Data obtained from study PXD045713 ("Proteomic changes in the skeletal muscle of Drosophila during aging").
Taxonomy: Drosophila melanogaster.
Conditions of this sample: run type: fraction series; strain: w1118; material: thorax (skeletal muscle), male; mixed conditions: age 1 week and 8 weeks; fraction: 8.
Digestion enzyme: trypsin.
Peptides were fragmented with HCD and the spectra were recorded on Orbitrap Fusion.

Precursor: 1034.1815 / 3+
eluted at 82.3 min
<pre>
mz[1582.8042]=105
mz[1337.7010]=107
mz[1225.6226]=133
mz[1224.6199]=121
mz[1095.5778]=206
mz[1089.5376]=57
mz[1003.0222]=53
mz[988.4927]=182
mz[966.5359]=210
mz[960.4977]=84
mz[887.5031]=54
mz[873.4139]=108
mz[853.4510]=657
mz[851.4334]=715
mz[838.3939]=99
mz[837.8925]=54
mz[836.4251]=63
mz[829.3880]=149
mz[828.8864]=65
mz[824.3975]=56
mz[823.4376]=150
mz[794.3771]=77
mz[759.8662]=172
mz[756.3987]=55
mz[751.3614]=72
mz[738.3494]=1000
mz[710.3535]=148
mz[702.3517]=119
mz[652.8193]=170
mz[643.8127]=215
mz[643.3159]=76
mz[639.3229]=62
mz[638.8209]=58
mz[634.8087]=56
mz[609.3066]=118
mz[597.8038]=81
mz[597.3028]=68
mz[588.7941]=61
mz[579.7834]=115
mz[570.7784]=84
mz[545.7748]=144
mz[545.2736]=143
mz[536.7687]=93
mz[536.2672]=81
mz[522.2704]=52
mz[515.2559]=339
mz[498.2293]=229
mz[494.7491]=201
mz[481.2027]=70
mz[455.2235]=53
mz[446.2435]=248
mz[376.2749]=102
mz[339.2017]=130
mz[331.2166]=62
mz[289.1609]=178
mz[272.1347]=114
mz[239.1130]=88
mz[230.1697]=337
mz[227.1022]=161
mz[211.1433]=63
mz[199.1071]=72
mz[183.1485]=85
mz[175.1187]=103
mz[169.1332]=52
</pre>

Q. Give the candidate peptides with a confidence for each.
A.
#1 [+229.1629]-TDYEIHTSQVDSSALEELPLQPENR (99%)

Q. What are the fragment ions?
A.
175.1187  y1
183.1485  int(LP-28)
199.1071  int(PE-28)
211.1433  int(LP)
227.1022  int(PE)
230.1697  intact tag
239.1130  int(HT)
272.1347  y2-17
289.1609  y2
331.2166  b1
339.2017  int(PLQ)
446.2435  b2
494.7491  b6^2+
498.2293  y4-17
515.2559  y4
536.2672  b7-18^2+
536.7687  b7-18^2+ iso1
545.2736  b7^2+
545.7748  b7^2+ iso1
579.7834  b8-18^2+
588.7941  b8^2+
609.3066  b3
643.3159  y5
643.8127  b9-18^2+
652.8193  b9^2+
702.3517  b10^2+
710.3535  a4
738.3494  b4
756.3987  y6
759.8662  b11^2+
794.3771  b12-18^2+
823.4376  a5
836.4251  y7-17
837.8925  b13-18^2+
838.3939  b13-18^2+ iso1
851.4334  b5
853.4510  y7
873.4139  b14-18^2+
960.4977  a6
966.5359  y8
988.4927  b6
1089.5376  b7
1095.5778  y9
1224.6199  y10
1225.6226  y10 iso1
1337.7010  y11
1582.8042  y14

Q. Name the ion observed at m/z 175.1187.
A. The annotation at m/z 175.1187 is y1, which stands for the last residue (R), charge 1+.